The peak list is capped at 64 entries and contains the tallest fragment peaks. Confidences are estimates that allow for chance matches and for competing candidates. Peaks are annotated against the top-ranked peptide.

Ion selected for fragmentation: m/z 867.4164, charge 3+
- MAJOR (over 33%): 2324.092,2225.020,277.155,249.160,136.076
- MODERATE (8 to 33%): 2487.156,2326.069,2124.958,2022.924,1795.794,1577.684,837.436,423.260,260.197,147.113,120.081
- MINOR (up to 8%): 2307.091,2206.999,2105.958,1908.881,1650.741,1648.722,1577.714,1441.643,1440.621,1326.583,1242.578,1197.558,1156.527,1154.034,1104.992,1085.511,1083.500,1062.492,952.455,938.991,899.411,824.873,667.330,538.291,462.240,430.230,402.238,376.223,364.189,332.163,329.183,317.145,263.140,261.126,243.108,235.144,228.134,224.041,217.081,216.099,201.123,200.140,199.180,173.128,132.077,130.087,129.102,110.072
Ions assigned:
y1: 147.113
y2: 260.197
y3: 423.260
y4: 538.291
y5: 667.330
y7: 837.436
y8: 952.455
y9: 1083.500
y10: 1197.558
y11: 1326.583
y12: 1440.621
y13: 1577.684
y14: 1648.722
y14(2+): 824.873
y15: 1795.794
y16: 1908.881
y17: 2022.924
y18(2+): 1062.492
y19: 2225.020
y20: 2324.092
y21: 2487.156
b2: 277.155
b3: 376.223
y1-18: 129.102
y1-17: 130.087
y18-18: 2105.958
y19-18: 2206.999
y20-17: 2307.091
y20-17(2+): 1154.034
a2: 249.160
int. VT-28: 173.128
int. NI-28: 200.140
int. VT: 201.123
int. TN: 216.099
int. NI: 228.134
int. YV-28: 235.144
int. YV: 263.140
int. TTN: 317.145
int. TNI: 329.183
int. YVT: 364.189
int. TTNI: 430.230
Imm-H: 110.072
Imm-F: 120.081
Imm-Y: 136.076
Proposed peptides: {"IYVTTNIFAHNENMDGLEDYLK": "confident"}
Mods: none
Calculated mass: 2599.2265 Da
Mass error: +0.4 ppm
Matched intensity: 89%
Bond coverage: 20 of 21
Taxon: Bacillus subtilis
Precursor neutral mass: 2599.227 Da
Residues whose order the peaks leave open: G16-L17

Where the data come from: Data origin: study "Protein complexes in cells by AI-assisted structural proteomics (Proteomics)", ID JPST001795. The sample comes from Bacillus subtilis subsp. subtilis str. 168. The sample: strain: 168. Digest: trypsin. Spectra from Q Exactive.